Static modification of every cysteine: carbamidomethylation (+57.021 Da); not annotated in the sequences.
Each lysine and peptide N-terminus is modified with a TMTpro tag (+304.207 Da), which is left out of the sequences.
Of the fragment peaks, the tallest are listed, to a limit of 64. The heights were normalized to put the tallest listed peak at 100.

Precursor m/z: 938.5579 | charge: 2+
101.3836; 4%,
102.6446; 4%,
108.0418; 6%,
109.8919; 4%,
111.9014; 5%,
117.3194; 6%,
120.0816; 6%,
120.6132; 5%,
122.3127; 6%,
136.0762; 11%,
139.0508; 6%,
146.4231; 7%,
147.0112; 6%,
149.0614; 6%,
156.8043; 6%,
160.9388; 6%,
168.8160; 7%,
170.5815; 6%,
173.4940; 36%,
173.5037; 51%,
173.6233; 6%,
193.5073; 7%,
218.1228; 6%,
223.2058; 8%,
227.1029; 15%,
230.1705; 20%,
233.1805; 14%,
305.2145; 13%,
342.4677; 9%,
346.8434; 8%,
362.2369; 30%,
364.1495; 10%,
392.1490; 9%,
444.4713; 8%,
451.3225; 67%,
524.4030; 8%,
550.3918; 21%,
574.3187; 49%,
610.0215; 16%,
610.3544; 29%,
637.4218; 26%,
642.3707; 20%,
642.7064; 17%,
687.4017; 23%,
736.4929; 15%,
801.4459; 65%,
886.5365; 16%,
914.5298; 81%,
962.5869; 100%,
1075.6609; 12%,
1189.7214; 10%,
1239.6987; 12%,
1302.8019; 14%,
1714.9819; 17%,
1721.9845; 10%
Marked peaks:
227.1029	int PE
305.2145	whole tag
362.2369	b1
451.3225	y1
550.3918	y2
574.3187	b3
637.4218	y3
687.4017	b4
736.4929	y4
801.4459	b5
886.5365	a6
914.5298	b6
962.5869	y6
1189.7214	y8
1239.6987	b9
1302.8019	y9
ID: GPDINLPEVSVK, 99%
Mods: only the fixed ones
Calculated monoisotopic mass: 1875.0963 Da
Precursor error: +2.7 ppm
Intensity explained: 57%
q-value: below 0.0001
Protein match: AHNAK nucleoprotein (Ahnak, E9Q616)
Protein positions: 683-694
Taxon: Mus musculus
Neutral mass: 1875.101 Da

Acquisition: The sample was obtained from Mus musculus. The digest was prepared with trypsin. How were the spectra acquired? On Orbitrap Fusion, using HCD.